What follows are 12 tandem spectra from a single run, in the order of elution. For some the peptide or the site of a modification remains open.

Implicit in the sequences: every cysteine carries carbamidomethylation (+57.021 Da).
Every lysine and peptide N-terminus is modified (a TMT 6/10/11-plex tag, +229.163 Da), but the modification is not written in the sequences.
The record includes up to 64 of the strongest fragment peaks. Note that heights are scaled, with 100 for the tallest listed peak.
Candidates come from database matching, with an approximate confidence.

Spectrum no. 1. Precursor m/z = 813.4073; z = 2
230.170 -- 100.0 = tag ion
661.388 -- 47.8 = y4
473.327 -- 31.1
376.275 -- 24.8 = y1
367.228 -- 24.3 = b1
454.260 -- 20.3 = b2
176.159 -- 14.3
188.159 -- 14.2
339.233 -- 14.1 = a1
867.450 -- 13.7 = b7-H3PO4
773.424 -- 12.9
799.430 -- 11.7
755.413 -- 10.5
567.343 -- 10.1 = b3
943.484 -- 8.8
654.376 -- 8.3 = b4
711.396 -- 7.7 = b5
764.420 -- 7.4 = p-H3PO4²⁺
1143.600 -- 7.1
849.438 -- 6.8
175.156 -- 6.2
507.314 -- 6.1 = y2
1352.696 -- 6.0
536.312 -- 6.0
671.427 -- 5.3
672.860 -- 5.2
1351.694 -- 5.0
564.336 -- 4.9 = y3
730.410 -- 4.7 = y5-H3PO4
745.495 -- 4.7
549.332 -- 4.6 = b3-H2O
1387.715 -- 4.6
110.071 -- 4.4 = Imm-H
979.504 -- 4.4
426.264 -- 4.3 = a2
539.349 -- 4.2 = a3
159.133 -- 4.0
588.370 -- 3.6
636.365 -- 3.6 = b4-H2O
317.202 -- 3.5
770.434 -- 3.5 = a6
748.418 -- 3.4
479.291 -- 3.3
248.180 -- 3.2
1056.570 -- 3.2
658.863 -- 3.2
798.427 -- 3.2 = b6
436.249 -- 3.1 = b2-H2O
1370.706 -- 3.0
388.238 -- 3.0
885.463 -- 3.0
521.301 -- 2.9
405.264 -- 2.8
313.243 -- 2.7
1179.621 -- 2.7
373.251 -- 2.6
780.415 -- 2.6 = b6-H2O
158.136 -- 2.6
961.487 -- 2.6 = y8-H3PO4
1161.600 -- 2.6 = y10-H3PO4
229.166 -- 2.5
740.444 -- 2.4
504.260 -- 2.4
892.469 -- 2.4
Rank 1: HSLSGSS(ph)PGMK, 0.95
Modified residues: phosphorylation on S7
Precursor error: -3.0 ppm
Species: Homo sapiens

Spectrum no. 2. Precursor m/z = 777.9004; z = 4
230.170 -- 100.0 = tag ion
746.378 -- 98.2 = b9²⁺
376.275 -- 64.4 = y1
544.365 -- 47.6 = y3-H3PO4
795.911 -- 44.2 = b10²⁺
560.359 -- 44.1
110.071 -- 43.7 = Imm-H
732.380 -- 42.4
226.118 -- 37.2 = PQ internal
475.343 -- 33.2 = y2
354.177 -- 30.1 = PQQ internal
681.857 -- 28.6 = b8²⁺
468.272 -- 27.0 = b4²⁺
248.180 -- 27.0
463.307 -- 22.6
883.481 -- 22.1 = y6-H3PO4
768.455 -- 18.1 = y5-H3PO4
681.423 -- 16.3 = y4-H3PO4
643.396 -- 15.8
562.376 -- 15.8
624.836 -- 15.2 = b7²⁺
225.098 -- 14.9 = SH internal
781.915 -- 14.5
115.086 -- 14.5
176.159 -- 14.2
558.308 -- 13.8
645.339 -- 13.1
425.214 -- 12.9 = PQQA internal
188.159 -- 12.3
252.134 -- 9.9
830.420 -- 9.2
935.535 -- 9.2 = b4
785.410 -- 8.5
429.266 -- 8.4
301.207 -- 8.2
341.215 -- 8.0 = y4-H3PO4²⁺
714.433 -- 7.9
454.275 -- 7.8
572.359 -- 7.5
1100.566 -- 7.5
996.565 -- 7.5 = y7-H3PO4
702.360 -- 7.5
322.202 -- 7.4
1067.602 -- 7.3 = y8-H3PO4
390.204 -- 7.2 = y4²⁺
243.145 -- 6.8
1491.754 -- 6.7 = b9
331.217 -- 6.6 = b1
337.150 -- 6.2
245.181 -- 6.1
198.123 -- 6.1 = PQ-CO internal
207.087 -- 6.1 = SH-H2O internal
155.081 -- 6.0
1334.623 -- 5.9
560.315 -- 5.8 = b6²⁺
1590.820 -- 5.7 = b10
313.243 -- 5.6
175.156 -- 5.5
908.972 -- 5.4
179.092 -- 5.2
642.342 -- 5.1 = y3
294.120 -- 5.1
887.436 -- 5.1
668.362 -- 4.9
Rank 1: TCSKPSENEVPQQAIDSHS(ph)VK, 0.90
Modified residues: phosphorylation on S19
Precursor error: +5.1 ppm
Species: Homo sapiens

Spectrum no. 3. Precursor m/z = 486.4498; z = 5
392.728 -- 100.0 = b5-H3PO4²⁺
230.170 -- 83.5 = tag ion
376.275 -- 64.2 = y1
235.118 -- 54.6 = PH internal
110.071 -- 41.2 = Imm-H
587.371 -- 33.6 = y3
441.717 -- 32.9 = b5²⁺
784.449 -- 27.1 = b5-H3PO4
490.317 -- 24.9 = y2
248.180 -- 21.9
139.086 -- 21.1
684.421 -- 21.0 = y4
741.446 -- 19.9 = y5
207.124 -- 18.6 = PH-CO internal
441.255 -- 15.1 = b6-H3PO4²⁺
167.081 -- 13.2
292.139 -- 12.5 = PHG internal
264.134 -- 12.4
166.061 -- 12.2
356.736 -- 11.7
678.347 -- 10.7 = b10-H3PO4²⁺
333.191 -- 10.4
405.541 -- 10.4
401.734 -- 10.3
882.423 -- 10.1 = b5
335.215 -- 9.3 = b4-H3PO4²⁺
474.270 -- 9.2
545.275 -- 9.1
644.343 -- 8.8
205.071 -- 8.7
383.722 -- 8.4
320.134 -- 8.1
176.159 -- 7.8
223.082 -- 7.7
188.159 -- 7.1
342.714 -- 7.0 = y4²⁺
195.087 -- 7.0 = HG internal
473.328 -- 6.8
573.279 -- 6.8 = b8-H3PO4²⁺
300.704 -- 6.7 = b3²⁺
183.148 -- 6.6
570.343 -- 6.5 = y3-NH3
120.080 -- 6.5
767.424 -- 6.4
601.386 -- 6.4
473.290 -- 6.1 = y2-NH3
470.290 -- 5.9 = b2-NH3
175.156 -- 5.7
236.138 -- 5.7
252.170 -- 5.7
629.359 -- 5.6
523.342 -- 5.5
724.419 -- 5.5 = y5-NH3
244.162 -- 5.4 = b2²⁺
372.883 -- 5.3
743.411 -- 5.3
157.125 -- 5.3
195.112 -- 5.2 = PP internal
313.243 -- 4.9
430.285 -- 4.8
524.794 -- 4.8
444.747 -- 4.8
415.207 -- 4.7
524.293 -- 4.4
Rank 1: RTLS(ph)DPPS(ph)PLPHGPPNK, 0.98
Modified residues: phosphorylation on S4 and phosphorylation on S8
Precursor error: +0.3 ppm
Species: Homo sapiens

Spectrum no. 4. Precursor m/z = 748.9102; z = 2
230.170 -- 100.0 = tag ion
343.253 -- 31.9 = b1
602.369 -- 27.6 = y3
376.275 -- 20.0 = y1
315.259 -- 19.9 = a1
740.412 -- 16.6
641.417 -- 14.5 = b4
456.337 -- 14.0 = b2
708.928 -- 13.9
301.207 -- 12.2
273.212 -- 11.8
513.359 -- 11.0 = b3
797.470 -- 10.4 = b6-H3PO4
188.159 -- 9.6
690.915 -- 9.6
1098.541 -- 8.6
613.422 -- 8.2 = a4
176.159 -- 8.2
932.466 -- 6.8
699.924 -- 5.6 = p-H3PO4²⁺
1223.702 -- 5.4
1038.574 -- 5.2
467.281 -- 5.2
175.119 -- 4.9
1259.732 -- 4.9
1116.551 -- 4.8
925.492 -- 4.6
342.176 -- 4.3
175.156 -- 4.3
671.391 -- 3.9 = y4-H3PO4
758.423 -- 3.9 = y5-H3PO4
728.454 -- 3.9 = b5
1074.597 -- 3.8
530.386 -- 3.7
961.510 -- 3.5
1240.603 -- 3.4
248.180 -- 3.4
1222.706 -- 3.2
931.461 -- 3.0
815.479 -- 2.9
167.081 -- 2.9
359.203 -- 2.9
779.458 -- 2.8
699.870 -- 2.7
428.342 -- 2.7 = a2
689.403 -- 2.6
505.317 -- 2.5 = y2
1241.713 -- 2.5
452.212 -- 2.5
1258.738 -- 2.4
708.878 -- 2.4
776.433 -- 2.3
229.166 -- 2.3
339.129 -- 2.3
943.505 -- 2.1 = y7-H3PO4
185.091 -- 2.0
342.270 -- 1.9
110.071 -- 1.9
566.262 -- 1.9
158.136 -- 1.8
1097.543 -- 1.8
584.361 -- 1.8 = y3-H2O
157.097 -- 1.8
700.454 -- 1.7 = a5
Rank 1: ILGQSS(ph)PEK, 0.90; or ILGQS(ph)SPEK, 0.10
Modified residues: phosphorylation on S6
Precursor error: +0.4 ppm
Species: Homo sapiens

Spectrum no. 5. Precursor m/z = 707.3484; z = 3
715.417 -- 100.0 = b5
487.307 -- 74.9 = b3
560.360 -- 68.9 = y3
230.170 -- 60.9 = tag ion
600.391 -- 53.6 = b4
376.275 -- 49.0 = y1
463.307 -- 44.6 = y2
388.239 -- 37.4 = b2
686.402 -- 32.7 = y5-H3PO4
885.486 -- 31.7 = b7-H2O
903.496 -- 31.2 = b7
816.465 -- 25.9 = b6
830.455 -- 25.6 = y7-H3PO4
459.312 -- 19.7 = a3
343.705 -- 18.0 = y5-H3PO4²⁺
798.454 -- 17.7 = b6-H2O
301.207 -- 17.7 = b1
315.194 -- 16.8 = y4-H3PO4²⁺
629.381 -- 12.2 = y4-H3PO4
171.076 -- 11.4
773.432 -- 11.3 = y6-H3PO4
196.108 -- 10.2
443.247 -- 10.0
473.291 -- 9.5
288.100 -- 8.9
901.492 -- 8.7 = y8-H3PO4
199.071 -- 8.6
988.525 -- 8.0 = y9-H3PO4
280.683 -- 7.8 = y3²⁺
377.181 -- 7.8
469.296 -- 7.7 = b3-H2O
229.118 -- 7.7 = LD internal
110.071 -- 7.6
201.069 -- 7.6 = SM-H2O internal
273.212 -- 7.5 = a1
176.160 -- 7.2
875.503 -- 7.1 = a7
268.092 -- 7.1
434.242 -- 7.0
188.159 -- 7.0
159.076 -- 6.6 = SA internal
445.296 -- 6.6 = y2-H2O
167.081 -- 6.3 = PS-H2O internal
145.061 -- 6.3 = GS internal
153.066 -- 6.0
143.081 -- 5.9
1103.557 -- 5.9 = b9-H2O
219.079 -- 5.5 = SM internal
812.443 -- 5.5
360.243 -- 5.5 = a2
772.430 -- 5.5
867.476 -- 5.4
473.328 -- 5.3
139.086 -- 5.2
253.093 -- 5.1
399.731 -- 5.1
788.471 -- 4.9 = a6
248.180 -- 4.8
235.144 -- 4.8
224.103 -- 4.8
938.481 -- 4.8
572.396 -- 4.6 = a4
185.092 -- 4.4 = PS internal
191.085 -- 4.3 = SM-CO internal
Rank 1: ASVLDTSMSAGSGS(ph)PSK, 0.99
Modified residues: phosphorylation on S14
Precursor error: -1.9 ppm
Species: Homo sapiens

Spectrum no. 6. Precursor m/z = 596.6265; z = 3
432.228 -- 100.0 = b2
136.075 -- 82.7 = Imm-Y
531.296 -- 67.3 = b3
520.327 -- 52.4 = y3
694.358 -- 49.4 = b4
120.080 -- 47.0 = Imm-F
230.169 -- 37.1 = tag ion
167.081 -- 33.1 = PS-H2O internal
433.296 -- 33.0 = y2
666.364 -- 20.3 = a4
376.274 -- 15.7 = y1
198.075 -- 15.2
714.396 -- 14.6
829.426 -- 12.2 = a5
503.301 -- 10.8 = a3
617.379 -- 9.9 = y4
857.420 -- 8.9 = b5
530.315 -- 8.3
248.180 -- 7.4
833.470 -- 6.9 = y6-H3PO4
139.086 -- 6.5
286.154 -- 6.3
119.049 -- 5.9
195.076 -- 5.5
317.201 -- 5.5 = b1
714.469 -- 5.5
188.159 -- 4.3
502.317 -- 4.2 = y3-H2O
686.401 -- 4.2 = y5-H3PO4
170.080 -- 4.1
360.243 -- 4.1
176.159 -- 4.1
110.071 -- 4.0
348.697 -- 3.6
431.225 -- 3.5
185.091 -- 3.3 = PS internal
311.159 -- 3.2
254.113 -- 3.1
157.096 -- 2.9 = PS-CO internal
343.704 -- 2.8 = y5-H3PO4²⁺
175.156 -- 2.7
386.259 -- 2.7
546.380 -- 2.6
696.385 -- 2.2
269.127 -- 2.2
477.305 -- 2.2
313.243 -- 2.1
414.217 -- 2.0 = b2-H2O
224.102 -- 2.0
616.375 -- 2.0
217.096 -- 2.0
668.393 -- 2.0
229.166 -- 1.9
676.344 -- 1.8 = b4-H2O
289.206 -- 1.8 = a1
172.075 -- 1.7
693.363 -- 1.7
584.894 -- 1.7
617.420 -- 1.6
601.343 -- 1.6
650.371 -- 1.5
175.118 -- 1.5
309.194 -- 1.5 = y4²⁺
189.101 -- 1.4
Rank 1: SDVYYFS(ph)PSGK, 0.99
Modified residues: phosphorylation on S7
Precursor error: -0.4 ppm
Species: Homo sapiens

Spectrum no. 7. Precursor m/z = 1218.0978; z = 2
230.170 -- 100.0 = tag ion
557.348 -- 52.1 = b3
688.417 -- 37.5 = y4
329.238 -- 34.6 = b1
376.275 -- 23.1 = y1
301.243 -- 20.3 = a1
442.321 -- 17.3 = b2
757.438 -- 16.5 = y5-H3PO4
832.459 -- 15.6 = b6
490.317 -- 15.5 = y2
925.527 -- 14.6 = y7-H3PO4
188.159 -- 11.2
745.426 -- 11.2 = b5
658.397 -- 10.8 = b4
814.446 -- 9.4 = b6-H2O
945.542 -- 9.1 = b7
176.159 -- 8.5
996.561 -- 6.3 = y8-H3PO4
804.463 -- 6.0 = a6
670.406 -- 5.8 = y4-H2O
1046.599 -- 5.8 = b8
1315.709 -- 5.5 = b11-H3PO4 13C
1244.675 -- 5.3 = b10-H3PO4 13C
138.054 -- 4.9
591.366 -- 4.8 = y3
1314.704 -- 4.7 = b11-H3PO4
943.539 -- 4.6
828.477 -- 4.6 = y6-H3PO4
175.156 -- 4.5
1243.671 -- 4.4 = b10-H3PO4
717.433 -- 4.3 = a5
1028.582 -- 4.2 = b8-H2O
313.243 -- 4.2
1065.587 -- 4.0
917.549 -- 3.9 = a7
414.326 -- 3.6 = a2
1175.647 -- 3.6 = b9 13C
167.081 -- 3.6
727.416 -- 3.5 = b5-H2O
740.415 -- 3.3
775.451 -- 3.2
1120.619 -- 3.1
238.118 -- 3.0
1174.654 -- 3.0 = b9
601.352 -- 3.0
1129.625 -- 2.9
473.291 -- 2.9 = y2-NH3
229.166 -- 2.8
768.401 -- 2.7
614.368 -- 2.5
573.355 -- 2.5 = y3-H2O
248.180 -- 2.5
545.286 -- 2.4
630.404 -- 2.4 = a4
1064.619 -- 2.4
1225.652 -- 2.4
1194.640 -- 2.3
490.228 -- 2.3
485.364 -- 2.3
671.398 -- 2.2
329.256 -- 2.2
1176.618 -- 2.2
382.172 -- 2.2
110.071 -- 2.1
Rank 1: VLDTSSLTQS(ph)APAS(ph)PTNK, 0.98
Modified residues: phosphorylation on S10 and phosphorylation on S14
Precursor error: +0.5 ppm
Species: Homo sapiens

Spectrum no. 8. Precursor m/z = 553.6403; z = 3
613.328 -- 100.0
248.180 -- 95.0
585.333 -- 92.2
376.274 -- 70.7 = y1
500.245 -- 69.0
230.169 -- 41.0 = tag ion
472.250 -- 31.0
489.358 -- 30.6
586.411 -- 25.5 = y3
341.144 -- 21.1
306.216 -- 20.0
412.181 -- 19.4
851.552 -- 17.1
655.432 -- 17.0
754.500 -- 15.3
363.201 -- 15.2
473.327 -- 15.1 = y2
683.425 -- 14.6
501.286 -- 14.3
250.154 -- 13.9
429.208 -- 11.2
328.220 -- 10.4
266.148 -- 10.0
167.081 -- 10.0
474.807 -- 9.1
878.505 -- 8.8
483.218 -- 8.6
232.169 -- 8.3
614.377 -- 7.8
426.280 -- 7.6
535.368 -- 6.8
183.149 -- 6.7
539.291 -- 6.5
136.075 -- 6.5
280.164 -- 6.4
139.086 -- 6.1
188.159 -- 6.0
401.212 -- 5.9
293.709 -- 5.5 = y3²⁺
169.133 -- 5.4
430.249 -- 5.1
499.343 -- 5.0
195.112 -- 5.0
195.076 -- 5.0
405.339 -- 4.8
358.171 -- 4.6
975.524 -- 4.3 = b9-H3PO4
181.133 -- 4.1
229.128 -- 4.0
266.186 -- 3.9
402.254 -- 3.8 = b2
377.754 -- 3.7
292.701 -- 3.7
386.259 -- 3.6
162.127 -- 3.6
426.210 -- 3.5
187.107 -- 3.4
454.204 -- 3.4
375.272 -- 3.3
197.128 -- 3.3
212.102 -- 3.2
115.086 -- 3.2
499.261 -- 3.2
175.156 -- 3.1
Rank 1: ATPGAHT(ph)GAIPK, 0.90
Modified residues: phosphorylation on T7
Precursor error: +1.9 ppm
Species: Homo sapiens

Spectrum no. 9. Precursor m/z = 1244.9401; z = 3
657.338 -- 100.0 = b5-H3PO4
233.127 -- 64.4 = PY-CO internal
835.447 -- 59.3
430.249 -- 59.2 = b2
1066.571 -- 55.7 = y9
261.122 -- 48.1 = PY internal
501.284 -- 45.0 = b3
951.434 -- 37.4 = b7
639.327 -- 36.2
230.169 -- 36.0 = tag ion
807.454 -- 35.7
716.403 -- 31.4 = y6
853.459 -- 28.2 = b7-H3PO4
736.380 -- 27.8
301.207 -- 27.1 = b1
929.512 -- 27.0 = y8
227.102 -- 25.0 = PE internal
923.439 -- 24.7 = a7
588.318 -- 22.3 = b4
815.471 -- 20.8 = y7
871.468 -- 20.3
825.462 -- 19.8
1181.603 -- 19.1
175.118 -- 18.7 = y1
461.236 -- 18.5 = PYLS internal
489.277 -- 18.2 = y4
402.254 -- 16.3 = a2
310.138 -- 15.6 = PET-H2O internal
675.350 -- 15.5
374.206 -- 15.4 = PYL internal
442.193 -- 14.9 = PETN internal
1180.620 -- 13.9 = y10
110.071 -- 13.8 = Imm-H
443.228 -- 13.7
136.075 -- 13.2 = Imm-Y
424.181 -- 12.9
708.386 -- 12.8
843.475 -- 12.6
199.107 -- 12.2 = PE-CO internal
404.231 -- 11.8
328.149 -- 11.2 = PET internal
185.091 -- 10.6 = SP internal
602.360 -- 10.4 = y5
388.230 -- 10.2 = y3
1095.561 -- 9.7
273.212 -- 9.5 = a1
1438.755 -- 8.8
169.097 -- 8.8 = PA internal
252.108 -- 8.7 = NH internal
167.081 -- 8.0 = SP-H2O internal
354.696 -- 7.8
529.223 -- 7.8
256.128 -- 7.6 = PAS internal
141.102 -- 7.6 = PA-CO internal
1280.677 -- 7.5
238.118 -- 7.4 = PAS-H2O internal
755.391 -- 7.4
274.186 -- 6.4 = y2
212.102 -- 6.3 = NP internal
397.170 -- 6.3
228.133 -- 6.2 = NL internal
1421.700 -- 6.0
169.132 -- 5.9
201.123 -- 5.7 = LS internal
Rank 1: AEASS(ph)PVPYLSPETNPASSTSAVNHNVNLTNVR, 0.80; or AEASSPVPY(ph)LSPETNPASSTSAVNHNVNLTNVR, 0.05
Species: Homo sapiens

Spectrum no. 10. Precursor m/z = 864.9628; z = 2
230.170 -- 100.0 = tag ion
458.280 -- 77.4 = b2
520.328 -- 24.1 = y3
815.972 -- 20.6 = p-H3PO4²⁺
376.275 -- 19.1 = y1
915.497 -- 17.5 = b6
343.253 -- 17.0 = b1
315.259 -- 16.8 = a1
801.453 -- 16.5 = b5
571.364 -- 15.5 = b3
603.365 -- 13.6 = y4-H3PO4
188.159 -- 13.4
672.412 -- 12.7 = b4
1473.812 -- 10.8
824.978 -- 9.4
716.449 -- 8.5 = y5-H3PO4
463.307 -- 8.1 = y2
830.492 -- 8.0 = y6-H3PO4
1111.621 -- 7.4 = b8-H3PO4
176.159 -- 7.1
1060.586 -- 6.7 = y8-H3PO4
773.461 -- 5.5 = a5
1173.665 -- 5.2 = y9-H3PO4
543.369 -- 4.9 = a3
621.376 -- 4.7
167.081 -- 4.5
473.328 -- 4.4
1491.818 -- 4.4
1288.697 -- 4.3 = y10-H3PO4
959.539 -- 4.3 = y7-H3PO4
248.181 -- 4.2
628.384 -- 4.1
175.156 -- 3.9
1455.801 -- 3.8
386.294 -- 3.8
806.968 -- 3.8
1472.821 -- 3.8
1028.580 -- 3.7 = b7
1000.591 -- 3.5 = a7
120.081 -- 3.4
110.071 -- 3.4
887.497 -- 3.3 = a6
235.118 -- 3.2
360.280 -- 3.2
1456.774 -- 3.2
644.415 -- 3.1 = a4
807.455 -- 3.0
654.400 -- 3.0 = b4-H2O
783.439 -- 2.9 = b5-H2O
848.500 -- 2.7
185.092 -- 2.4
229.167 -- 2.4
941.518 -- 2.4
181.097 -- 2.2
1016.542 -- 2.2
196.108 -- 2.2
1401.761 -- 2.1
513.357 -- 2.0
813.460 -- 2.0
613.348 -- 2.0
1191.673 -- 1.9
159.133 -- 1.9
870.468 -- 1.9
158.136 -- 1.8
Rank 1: LDLTENLT(ph)GSK, 0.99
Modified residues: phosphorylation on T8
Precursor error: -0.1 ppm
Species: Homo sapiens

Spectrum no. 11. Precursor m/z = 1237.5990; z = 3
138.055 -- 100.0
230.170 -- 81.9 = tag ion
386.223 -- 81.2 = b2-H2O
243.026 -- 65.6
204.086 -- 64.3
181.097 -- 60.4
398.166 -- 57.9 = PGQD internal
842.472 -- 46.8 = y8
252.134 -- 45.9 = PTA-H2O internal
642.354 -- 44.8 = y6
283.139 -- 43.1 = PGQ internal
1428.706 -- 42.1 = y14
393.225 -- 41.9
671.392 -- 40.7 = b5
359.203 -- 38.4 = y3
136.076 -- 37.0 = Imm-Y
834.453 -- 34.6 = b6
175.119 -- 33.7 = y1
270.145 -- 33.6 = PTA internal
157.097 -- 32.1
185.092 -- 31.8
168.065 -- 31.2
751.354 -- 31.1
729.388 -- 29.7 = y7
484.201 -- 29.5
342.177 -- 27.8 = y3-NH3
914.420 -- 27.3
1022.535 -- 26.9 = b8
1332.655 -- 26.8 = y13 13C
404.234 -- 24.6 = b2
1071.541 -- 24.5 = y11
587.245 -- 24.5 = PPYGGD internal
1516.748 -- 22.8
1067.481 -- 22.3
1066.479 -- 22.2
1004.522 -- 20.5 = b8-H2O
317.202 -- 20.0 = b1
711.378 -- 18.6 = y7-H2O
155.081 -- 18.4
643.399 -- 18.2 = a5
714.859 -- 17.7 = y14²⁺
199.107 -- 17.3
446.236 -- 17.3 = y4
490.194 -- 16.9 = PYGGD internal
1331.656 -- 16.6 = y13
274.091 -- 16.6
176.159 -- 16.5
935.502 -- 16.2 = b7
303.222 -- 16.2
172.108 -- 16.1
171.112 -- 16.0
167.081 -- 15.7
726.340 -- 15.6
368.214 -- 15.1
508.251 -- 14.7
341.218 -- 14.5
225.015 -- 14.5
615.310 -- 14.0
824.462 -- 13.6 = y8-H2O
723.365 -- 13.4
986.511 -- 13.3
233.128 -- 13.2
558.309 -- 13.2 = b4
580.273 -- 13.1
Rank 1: SSPGLYTSPGQDS(ph)LQPTAVSPPYGGDISPVSPSR, 0.40; or SSPGLYTS(ph)PGQDSLQPTAVSPPYGGDISPVSPSR, 0.25; or SSPGLYTSPGQDSLQPTAVS(ph)PPYGGDISPVSPSR, 0.20
Species: Homo sapiens

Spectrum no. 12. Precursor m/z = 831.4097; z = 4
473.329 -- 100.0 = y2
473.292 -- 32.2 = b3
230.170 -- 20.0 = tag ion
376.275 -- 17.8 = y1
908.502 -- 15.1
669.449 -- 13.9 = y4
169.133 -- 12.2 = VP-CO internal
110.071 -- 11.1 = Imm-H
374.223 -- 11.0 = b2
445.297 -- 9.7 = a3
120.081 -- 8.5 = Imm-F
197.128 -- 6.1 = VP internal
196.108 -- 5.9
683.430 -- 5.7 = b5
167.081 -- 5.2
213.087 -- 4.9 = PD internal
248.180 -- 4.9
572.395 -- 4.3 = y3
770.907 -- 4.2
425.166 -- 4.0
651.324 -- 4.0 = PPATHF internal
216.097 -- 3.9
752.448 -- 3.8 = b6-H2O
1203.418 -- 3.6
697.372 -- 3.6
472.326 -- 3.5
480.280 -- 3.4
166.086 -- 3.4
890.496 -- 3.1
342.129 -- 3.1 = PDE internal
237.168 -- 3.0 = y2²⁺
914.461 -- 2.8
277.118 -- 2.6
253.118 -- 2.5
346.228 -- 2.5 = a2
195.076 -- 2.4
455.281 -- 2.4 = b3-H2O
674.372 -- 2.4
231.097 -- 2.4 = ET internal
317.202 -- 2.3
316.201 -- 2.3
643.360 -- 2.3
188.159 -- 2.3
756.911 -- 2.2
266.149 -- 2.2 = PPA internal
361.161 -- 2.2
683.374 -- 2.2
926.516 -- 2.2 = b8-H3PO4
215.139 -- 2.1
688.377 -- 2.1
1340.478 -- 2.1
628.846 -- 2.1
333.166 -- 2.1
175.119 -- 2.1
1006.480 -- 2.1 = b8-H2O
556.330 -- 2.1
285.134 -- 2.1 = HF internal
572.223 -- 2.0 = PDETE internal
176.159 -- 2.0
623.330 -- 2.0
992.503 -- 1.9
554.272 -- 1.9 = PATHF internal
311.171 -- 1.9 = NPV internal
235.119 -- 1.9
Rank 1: GSVPLSSS(ph)PPATHFPDETEIT(ph)NPVPK, 0.15; or GSVPLSSS(ph)PPATHFPDET(ph)EITNPVPK, 0.10; or GSVPLSSS(ph)PPAT(ph)HFPDETEITNPVPK, 0.10; or GSVPLS(ph)SSPPATHFPDETEIT(ph)NPVPK, 0.10

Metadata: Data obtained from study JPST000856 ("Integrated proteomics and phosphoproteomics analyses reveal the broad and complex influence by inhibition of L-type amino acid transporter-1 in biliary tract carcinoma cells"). Origin (species): Homo sapiens. Conditions of this sample: strain: KKU-100; material: biliary tract cancer cells; extract: IMAC phosphopeptide enrichment. Enzyme used for proteolysis: trypsin. The data come from Q Exactive.